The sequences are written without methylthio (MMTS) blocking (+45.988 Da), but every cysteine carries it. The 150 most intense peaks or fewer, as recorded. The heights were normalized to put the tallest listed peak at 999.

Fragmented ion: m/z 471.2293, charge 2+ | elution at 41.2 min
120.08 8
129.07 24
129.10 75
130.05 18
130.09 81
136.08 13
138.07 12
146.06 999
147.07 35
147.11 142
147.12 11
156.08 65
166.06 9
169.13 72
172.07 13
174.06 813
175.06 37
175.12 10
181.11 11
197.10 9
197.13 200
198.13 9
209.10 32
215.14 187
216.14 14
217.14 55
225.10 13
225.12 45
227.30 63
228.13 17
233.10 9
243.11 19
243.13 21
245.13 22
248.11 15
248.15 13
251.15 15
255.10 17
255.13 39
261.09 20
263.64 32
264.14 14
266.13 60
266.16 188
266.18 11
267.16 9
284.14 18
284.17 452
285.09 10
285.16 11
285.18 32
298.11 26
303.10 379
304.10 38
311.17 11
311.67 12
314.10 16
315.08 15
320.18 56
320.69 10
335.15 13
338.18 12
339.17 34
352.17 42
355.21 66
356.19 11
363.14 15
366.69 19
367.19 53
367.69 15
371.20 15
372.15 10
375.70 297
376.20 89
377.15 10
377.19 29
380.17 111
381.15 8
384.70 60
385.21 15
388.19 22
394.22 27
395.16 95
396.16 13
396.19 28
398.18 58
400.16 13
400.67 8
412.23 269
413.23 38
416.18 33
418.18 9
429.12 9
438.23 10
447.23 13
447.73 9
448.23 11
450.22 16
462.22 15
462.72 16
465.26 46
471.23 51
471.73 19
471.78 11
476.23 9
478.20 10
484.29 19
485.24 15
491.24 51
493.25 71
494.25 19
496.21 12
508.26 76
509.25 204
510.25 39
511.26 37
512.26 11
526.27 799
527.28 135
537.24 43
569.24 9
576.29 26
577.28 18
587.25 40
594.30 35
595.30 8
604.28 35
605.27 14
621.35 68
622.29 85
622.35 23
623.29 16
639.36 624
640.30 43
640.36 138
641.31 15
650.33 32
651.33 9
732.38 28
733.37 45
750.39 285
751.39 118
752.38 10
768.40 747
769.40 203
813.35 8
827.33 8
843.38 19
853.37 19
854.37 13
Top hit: [Acetyl]-MEINGAHK (prob. 99%)
Mods: acetylation on the N-terminus | Calculated mass: 940.4437 Da | Error: +0.4 ppm | Explained intensity: 79% | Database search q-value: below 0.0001 | Order not fixed by the main ion series: none
Matched peaks: internal GA (129.07) | y1-H2O (129.10) | y1-NH3 (130.09) | a1 (146.06) | a1 isotope (147.07) | y1 (147.11) | internal NG (172.07) | b1 (174.06) | b1 isotope (175.06) | internal AH-CO (181.11) | internal AH (209.10) | internal EI-CO (215.14) | internal EI-CO isotope (216.14) | internal EI-H2O (225.12) | internal IN (228.13) | internal NGA (243.11) | internal EI (243.13) | y5-NH3^2+ (255.13) | y5^2+ (263.64) | y5^2+ isotope (264.14) | internal GAH (266.13) | y2-H2O (266.16) | y2-H2O isotope (267.16) | y2 (284.17) | b2-H2O (285.09) | internal ING (285.16) | y2 isotope (285.18) | b2 (303.10) | b2 isotope (304.10) | y6-NH3^2+ (311.67) | y6^2+ (320.18) | y6^2+ isotope (320.69) | y3-NH3 (338.18) | y3 (355.21) | internal INGA (356.19) | y7-H2O^2+ (375.70) | y7-H2O^2+ isotope (376.20) | internal NGAH (380.17) | y7^2+ (384.70) | y7^2+ isotope (385.21) | a3 (388.19) | y4-H2O (394.22) | b7^2+ (398.18) | y4 (412.23) | y4 isotope (413.23) | b3 (416.18) | precursor-H2O^2+ (462.22) | precursor-H2O^2+ isotope (462.72) | precursor^2+ (471.23) | precursor^2+ isotope (471.73) | y5-NH3 (509.25) | y5-NH3 isotope (510.25) | y5 (526.27) | y5 isotope (527.28) | b5-H2O (569.24) | b5 (587.25) | y6 (639.36) | y6 isotope (640.36) | y7-H2O (750.39) | y7-H2O isotope (751.39) | y7 (768.40) | y7 isotope (769.40)

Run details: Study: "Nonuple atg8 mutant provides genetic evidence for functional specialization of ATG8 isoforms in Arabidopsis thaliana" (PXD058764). Organism(s): Arabidopsis thaliana. Cleaved with trypsin. Mass spectrometer Orbitrap Exploris 480, fragmentation HCD.